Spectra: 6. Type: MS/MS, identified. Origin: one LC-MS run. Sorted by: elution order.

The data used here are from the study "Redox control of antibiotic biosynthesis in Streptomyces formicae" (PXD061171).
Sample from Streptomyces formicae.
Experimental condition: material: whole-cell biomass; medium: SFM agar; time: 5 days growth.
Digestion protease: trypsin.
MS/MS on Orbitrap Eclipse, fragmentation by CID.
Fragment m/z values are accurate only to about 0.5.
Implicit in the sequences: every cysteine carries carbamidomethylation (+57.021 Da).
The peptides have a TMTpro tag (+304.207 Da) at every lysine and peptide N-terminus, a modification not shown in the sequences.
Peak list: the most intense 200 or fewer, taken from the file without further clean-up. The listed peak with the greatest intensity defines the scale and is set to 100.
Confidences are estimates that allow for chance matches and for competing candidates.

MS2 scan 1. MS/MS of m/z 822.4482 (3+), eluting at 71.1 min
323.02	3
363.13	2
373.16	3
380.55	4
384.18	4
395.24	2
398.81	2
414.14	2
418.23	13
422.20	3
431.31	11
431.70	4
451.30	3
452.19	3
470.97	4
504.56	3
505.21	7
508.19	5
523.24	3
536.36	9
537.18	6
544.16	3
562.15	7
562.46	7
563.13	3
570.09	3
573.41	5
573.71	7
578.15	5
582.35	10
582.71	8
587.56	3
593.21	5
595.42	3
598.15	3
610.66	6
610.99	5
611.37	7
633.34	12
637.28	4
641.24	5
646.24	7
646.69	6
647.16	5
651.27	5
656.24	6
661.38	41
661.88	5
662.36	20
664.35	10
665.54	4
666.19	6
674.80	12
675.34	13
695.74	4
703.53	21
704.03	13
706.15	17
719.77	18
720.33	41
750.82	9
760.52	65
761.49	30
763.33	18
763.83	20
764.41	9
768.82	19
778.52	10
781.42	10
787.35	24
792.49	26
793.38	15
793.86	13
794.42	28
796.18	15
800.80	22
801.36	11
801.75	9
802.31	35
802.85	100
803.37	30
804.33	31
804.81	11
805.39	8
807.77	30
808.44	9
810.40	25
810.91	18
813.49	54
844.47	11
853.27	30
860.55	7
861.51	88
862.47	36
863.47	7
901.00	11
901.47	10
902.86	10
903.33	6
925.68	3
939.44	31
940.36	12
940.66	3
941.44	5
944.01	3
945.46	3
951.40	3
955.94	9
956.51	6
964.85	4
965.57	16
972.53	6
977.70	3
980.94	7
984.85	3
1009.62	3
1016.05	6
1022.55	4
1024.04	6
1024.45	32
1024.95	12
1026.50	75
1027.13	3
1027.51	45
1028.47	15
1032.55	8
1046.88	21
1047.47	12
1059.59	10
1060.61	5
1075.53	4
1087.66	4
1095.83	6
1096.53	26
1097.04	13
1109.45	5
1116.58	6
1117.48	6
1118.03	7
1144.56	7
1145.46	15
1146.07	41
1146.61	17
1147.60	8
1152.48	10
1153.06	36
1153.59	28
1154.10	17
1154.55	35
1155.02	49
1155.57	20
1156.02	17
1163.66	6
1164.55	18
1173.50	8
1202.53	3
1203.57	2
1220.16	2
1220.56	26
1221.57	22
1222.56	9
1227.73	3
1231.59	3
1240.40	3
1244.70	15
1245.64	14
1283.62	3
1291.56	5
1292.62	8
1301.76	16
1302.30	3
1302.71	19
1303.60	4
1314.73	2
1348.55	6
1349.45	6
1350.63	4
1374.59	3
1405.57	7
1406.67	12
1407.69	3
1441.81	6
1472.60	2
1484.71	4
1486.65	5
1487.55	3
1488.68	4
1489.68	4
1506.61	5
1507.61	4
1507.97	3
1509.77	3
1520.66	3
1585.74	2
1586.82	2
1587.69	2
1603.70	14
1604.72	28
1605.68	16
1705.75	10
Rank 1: LSGVVTPTGGAGHSFQ[Deamidated]QYVVR
ID confidence: 85%
Other candidates: LSGVVTPTGGAGHSFQQ[Deamidated]YVVR 5%
Bonds covered: 18 of 20
Observed mass: 2464.323 Da
Fragment matches (top candidate): 373.16 = y3, 418.23 = b1, 505.21 = b2, 536.36 = y4, 611.37 = y10^2, 661.38 = b4, 664.35 = y5, 665.54 = y5 isotope, 675.34 = y12^2, 704.03 = y13^2, 720.33 = b13^2, 760.52 = b5, 761.49 = b5 isotope, 763.33 = b14^2, 793.38 = y6, 802.85 = y15^2, 853.27 = y16^2, 861.51 = b6, 862.47 = b6 isotope, 901.47 = b16^2, 902.86 = y17^2, 965.57 = b17^2, 980.94 = y19^2, 1024.45 = y20^2, 1027.51 = y8, 1028.47 = y8 isotope, 1047.47 = b18^2, 1059.59 = b8, 1060.61 = b8 isotope, 1096.53 = b19^2, 1116.58 = b9, 1117.48 = b9 isotope, 1146.07 = b20^2, 1164.55 = y9, 1244.70 = b11, 1245.64 = b11 isotope, 1292.62 = y11, 1301.76 = b12, 1406.67 = y13, 1407.69 = y13 isotope, 1604.72 = y15, 1605.68 = y15 isotope, 1705.75 = y16

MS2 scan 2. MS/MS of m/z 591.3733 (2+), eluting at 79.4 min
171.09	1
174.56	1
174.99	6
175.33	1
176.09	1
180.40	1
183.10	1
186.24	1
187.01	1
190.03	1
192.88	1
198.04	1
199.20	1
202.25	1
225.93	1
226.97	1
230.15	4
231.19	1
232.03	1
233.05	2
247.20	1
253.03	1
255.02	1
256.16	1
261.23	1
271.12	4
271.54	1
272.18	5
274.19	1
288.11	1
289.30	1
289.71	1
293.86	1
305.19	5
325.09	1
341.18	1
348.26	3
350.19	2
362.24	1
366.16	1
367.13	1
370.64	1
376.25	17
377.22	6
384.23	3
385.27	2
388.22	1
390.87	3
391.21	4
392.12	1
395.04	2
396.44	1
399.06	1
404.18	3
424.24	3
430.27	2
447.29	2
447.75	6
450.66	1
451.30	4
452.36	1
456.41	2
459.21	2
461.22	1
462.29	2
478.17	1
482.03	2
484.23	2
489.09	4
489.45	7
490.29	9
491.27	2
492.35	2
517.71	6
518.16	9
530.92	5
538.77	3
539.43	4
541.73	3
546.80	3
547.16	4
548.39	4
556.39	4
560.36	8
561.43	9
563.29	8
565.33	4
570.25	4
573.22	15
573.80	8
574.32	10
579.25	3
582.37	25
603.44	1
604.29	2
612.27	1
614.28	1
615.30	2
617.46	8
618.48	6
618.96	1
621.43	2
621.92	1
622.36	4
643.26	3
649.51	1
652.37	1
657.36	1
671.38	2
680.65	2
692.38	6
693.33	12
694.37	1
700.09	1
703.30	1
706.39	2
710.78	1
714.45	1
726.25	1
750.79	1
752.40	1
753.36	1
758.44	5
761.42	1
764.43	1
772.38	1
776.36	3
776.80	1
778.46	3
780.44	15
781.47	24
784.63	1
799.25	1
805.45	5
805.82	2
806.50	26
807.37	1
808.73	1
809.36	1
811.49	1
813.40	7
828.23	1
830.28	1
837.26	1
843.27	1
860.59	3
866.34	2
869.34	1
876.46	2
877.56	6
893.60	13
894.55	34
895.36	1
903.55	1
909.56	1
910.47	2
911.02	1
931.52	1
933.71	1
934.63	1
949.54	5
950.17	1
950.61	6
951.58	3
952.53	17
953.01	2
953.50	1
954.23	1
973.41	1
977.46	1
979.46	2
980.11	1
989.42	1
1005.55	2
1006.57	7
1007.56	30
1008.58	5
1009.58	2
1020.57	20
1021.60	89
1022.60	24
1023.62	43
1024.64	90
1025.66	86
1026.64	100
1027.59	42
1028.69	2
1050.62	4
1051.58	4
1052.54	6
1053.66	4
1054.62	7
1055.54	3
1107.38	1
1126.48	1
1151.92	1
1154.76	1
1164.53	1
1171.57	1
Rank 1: ALAGYLLR picked at isotope +1
ID confidence: 90%
Bonds covered: 7 of 7
Observed mass: 1180.732 Da (M+1 peak)
Fragment matches: 174.99 = y1, 348.26 = a1, 376.25 = b1, 377.22 = b1 isotope, 384.23 = y3-NH3, 489.45 = b2, 560.36 = b3, 617.46 = b4, 692.38 = y6, 780.44 = b5, 805.45 = y7, 893.60 = b6, 1006.57 = b7

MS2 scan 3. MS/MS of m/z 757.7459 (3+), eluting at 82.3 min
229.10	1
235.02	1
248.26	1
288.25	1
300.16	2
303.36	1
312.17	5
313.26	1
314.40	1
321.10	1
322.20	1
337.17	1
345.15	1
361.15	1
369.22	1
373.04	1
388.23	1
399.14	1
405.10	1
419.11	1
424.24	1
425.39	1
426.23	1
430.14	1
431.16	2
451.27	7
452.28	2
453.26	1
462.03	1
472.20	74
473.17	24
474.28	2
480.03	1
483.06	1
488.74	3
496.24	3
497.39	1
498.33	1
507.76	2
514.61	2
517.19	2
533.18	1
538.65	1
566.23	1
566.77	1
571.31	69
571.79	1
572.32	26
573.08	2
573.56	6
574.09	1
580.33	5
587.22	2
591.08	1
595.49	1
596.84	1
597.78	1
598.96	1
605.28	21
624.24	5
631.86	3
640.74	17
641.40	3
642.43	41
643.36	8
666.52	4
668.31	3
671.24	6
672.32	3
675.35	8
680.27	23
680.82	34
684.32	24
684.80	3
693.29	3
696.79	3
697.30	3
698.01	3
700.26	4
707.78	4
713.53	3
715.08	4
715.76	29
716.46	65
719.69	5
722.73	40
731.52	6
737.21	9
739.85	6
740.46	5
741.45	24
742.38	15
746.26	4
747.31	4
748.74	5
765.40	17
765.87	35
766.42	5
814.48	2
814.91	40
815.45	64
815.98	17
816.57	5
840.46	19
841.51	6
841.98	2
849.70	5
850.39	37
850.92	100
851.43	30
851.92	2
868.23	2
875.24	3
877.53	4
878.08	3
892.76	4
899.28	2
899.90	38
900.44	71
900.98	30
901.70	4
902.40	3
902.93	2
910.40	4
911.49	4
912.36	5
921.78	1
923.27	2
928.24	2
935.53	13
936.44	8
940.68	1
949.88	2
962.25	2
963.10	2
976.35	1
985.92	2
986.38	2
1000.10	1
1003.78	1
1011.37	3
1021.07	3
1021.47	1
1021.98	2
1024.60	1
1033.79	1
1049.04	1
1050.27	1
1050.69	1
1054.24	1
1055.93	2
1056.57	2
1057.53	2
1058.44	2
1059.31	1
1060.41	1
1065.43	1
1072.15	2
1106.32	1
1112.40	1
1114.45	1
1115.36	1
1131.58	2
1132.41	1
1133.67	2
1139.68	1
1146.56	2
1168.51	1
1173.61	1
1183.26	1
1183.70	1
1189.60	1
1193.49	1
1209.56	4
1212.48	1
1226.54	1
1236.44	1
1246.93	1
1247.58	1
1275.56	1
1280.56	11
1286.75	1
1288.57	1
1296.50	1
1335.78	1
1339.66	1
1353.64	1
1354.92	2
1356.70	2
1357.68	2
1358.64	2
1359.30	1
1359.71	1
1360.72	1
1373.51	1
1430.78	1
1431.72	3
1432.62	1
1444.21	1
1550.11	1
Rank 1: DIDTGEPVDLAVVAVPAER picked at isotope +1
ID confidence: 90%
Bonds covered: 7 of 18
Observed mass: 2270.216 Da (M+1 peak)
Fragment matches: 472.20 = y4, 473.17 = y4 isotope, 571.31 = y5, 642.43 = y6, 643.36 = y6 isotope, 668.31 = y13^2, 680.82 = b10^2, 715.76 = b11^2, 741.45 = y7, 765.87 = b12^2, 814.91 = b13^2, 840.46 = y8, 850.92 = b14^2, 900.44 = b15^2, 911.49 = y9, 935.53 = b6, 936.44 = b6 isotope

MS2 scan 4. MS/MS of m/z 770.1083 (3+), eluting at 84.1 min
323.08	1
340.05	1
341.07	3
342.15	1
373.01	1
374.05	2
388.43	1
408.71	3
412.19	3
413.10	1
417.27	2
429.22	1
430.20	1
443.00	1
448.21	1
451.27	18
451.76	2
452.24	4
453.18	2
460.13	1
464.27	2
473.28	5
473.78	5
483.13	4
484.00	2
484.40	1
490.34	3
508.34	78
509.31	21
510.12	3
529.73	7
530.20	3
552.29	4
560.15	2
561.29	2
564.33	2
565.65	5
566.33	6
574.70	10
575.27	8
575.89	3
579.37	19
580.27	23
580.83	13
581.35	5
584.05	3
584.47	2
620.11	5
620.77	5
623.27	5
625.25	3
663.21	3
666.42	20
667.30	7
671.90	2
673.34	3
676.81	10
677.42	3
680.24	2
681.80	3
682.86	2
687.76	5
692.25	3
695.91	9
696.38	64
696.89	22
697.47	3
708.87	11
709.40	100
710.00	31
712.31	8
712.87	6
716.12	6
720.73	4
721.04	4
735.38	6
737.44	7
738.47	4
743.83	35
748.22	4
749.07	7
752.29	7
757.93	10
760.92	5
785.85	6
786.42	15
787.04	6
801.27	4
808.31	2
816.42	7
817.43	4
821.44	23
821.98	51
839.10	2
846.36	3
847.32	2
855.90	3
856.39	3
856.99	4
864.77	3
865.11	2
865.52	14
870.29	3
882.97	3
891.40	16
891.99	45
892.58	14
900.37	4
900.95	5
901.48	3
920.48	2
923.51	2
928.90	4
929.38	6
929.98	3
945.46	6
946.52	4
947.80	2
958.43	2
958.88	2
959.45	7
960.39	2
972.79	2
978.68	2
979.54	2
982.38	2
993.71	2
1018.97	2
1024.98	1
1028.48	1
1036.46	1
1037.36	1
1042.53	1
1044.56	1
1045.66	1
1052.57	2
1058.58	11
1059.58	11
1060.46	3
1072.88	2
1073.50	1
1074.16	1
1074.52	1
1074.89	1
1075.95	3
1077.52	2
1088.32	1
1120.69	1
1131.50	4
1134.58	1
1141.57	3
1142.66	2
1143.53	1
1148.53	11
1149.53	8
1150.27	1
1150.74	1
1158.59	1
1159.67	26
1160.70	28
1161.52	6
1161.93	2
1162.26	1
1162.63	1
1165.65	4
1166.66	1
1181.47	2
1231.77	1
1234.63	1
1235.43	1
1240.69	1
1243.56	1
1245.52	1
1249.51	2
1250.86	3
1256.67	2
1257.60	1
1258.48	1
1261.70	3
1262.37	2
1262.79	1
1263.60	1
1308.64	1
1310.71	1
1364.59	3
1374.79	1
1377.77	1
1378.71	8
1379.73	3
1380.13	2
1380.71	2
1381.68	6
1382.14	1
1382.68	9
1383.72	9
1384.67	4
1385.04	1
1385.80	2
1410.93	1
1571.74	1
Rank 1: GVELLELTPQDAASAGK picked at isotope +1
ID confidence: 98%
Bonds covered: 10 of 16
Observed mass: 2307.303 Da (M+1 peak)
Fragment matches: 451.27 = y1, 490.34 = y2-H2O, 508.34 = y2, 509.31 = y2 isotope, 574.70 = y9^2, 579.37 = y3, 580.27 = b8^2, 666.42 = y4, 667.30 = y4 isotope, 737.44 = y5, 738.47 = y5 isotope, 786.42 = b12^2, 816.42 = b5, 817.43 = b5 isotope, 821.44 = b13^2, 891.40 = b15-H2O^2, 945.46 = b6, 946.52 = b6 isotope, 1058.58 = b7, 1148.53 = y9, 1149.53 = y9 isotope, 1159.67 = b8, 1256.67 = b9, 1257.60 = b9 isotope

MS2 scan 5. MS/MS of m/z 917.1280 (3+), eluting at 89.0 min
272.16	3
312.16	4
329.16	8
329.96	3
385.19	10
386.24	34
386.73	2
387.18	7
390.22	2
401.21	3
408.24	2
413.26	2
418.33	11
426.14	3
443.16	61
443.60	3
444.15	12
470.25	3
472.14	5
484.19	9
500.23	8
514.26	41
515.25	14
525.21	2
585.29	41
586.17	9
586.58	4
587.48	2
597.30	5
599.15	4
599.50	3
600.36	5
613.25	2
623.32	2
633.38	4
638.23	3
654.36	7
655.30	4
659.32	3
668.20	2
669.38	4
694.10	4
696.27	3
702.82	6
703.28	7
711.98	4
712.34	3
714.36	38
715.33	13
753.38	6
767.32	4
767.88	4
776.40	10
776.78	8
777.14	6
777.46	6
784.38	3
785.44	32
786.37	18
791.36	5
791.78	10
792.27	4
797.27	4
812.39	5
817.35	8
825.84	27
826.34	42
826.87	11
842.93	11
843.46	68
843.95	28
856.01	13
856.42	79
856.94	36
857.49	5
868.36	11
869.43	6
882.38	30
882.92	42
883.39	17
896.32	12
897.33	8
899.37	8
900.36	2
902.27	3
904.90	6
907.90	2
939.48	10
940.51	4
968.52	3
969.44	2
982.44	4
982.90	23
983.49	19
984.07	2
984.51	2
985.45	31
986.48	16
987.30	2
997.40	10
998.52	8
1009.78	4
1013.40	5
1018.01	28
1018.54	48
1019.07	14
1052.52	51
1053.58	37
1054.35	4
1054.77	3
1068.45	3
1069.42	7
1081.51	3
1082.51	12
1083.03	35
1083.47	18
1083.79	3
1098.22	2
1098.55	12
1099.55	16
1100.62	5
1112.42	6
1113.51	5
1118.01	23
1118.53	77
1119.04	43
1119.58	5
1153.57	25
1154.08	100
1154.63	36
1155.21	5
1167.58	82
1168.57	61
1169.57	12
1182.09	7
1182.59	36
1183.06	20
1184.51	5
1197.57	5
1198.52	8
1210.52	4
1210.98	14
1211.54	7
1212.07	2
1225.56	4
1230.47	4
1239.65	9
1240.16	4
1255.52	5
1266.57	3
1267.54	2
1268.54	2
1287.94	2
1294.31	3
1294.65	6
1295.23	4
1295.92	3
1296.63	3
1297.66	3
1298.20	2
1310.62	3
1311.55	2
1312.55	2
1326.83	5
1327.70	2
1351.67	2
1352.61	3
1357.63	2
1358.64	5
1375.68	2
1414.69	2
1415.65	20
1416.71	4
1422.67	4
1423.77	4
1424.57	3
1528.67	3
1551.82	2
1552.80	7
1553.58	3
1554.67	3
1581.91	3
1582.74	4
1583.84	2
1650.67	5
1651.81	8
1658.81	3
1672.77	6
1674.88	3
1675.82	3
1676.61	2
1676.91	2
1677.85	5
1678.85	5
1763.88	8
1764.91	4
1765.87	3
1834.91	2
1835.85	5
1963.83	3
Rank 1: GYEVDALDPSAEVIAEAEAAGGGPR picked at isotope +1
ID confidence: 99%
Bonds covered: 21 of 24
Observed mass: 2748.362 Da (M+1 peak)
Fragment matches: 272.16 = y2, 312.16 = y3-NH3, 329.16 = y3, 386.24 = y4, 443.16 = y5, 514.26 = y6, 515.25 = y6 isotope, 525.21 = b2, 585.29 = y7, 586.17 = y7 isotope, 654.36 = b3, 655.30 = b3 isotope, 714.36 = y8, 715.33 = y8 isotope, 753.38 = b4, 776.40 = b12^2, 785.44 = y9, 786.37 = y9 isotope, 791.78 = y17^2, 817.35 = b13-H2O^2 or b13-NH3^2, 826.34 = b13^2, 868.36 = b5, 869.43 = b5 isotope, 882.92 = b14^2, 896.32 = y10-H2O or y19-H2O^2, 939.48 = b6, 940.51 = b6 isotope, 982.90 = b16^2, 985.45 = y11, 986.48 = y11 isotope, 1018.01 = b17^2, 1052.52 = b7, 1053.58 = b7 isotope, 1083.03 = b18^2, 1098.55 = y12, 1118.53 = b19^2, 1153.57 = b20^2, 1167.58 = b8, 1168.57 = b8 isotope, 1197.57 = y13, 1210.98 = b22^2, 1351.67 = b10, 1422.67 = b11, 1423.77 = b11 isotope, 1551.82 = b12, 1763.88 = b14, 1764.91 = b14 isotope, 1834.91 = b15

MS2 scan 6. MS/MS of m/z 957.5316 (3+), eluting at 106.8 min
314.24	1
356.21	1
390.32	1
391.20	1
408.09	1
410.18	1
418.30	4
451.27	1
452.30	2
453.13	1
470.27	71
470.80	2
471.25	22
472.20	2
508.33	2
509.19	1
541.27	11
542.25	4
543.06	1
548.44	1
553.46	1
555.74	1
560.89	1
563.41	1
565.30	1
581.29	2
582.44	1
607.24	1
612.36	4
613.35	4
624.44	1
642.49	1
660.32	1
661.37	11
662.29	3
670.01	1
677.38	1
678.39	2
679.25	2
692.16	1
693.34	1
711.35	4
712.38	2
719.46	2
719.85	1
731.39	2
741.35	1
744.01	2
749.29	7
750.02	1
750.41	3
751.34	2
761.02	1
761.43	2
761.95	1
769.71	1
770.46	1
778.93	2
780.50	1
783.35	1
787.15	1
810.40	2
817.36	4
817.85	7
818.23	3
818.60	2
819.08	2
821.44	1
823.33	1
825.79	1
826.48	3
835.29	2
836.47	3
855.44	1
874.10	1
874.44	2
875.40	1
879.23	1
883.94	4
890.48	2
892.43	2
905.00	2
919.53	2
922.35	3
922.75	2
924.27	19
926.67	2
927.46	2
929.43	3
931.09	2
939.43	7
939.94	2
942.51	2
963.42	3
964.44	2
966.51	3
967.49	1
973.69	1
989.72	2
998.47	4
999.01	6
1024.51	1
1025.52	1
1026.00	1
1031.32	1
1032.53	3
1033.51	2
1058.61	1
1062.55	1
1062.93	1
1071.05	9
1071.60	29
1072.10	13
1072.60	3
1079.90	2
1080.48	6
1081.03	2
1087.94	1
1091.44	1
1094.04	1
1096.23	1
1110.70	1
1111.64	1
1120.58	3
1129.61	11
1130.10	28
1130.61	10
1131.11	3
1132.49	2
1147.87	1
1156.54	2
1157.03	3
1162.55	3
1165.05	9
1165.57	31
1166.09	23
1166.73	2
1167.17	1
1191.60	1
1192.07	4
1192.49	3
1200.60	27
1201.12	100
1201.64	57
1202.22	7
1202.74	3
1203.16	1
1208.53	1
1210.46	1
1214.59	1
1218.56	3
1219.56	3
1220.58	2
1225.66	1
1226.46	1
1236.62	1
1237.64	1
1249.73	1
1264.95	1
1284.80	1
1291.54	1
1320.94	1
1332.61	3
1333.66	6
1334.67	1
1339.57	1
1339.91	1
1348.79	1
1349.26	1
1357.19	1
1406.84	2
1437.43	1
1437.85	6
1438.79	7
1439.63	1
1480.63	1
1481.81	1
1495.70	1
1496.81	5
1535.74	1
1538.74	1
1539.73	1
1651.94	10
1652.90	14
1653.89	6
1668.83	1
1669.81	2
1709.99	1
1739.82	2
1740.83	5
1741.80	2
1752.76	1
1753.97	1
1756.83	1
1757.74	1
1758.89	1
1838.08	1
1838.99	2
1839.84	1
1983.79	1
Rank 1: LGWPPAAIDLVTLGEGTYVAAPPTR picked at isotope +1
ID confidence: 99%
Bonds covered: 10 of 24
Observed mass: 2869.573 Da (M+1 peak)
Fragment matches: 418.30 = b1, 470.27 = y4, 541.27 = y5, 542.25 = y5 isotope, 581.29 = y11^2, 612.36 = y6, 661.37 = b3, 662.29 = b3 isotope, 711.35 = y7, 712.38 = y7 isotope, 826.48 = b13^2, 989.72 = b17-H2O^2, 1032.53 = y10, 1033.51 = y10 isotope, 1071.05 = b18-H2O^2, 1120.58 = b19-H2O^2, 1130.10 = b19^2, 1165.57 = b20^2, 1201.12 = b21^2, 1201.64 = y12-NH3, 1218.56 = y12, 1219.56 = y12 isotope, 1437.85 = b11, 1651.94 = b13